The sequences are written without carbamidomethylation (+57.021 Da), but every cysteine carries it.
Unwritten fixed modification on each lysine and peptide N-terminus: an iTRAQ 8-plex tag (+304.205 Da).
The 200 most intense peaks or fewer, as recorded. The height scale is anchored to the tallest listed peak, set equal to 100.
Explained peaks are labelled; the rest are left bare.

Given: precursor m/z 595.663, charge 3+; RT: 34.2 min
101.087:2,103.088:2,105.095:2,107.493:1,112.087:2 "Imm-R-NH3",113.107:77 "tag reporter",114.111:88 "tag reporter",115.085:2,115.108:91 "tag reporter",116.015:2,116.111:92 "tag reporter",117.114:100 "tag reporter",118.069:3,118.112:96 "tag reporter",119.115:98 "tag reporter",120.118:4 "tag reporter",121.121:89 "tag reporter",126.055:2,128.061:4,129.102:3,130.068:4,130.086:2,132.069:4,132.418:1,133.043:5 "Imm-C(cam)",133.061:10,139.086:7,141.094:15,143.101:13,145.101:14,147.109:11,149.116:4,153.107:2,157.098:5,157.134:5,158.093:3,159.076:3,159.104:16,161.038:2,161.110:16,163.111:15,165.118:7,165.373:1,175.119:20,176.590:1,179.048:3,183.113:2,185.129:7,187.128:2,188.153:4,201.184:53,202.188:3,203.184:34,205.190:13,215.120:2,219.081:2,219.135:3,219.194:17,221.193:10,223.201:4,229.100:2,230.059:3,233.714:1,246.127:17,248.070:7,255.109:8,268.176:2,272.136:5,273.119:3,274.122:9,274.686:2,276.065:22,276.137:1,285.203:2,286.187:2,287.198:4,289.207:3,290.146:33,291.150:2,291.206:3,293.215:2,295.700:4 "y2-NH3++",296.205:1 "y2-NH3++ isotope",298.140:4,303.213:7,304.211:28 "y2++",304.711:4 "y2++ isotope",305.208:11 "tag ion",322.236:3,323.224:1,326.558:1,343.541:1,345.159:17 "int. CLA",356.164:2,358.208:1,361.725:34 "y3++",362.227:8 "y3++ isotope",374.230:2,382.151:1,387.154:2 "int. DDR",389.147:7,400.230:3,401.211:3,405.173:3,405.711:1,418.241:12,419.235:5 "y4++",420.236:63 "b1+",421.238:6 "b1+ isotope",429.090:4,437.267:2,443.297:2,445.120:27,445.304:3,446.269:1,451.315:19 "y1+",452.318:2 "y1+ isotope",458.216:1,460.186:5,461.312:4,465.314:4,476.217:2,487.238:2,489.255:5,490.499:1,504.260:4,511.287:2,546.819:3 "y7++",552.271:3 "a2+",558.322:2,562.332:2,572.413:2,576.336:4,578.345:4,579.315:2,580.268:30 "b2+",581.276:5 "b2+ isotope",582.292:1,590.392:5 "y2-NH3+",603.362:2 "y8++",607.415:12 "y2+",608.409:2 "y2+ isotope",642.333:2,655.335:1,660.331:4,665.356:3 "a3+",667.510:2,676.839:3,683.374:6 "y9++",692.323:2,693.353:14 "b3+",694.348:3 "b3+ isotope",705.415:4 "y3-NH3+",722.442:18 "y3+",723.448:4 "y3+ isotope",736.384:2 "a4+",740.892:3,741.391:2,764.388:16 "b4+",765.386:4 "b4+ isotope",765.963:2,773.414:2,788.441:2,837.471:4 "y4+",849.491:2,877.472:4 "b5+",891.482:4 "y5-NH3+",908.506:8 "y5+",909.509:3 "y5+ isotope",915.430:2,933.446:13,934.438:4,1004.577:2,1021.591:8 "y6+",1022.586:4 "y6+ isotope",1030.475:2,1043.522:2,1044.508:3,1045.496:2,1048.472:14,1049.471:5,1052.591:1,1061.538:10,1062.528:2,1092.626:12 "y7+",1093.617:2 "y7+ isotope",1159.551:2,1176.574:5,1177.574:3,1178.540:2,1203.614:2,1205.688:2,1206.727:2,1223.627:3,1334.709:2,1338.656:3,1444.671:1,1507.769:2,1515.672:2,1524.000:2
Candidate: N(+0.98)CLALADDRK
Reliability: near certain, 99%
Not ruled out: n/a
Molecular formula: C61[13C]14H129N21[15N]2O24S | Calculated monoisotopic mass: 1783.9712 Da | Protein: Core histone macro-H2A.1 (Macroh2a1, Q02874)

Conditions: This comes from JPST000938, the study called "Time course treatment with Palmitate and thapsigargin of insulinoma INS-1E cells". Organism of origin: Rattus rattus. The sample: material: INS-1E insulinoma cells; strain: INS-1E. The peptides come from proteins digested with trypsin. Fragmentation was carried out by HCD, with LTQ Orbitrap Velos as the instrument.